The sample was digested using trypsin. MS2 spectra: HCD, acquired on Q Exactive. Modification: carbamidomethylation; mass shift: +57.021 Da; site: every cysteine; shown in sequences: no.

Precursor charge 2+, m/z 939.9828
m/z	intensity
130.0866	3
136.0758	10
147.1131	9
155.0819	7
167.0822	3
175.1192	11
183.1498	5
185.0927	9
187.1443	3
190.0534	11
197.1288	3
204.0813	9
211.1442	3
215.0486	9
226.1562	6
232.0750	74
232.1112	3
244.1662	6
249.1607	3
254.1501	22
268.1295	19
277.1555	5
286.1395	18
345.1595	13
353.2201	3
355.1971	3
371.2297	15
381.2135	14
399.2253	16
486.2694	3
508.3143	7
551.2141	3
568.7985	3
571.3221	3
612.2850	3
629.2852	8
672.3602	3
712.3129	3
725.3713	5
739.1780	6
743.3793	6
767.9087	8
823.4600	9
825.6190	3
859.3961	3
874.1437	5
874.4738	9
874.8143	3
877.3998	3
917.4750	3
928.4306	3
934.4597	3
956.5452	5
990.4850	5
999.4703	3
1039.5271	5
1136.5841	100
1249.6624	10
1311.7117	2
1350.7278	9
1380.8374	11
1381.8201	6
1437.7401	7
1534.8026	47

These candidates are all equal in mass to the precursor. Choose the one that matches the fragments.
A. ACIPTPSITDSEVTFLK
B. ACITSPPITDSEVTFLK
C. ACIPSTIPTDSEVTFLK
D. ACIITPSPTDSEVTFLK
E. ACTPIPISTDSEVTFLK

Answer: C
Count the b and y ions that match: 9 for A, 9 for B, 14 for C, 11 for D and 5 for E.

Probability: 99%
Peak assignments:
130.09	y(1)-NH3
147.11	y(1)
167.08	int PS-H2O
183.15	int IP-CO
185.09	int PS
204.08	a(2)
211.14	int IP
232.08	b(2)
268.13	int PST-H2O
286.14	int PST
345.16	b(3)
399.23	int IPST
508.31	y(4)
568.80	y(10)^2
612.29	b(6)-H2O
725.37	b(7)-H2O
743.38	b(7)
767.91	y(14)^2
823.46	y(7)
1039.53	y(9)
1136.58	y(10)
1249.66	y(11)
1350.73	y(12)
1437.74	y(13)
1534.80	y(14)